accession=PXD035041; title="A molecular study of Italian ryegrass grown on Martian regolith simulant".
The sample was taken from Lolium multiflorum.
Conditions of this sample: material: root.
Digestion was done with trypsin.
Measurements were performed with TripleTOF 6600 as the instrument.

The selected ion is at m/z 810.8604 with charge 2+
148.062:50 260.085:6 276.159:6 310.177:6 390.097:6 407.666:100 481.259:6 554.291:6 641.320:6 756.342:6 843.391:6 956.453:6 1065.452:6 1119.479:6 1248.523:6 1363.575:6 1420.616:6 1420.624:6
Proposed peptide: ISGDEM(+31.99)LSDSFPYK - 0.90
Modifications: dioxidation on M6 | Molecular formula: C70H105N15O27S | Error: +2.3 ppm | Matched intensity: 26% | Bonds covered: 10 of 13 | Protein match: TCTP domain-containing protein (QYE76_065659, A0AAD8WB84) | Organism: Lolium multiflorum | Precursor neutral mass: 1619.706 Da | Order not shown by the fragments: I1-S2, F11-P12, Y13-K14
Peaks accounted for:
260.085  internal SGD
310.177  y2
554.291  y4
641.320  y5
756.342  y6
843.391  y7
956.453  y8
1119.479  y9
1248.523  y10
1363.575  y11
1420.616  y12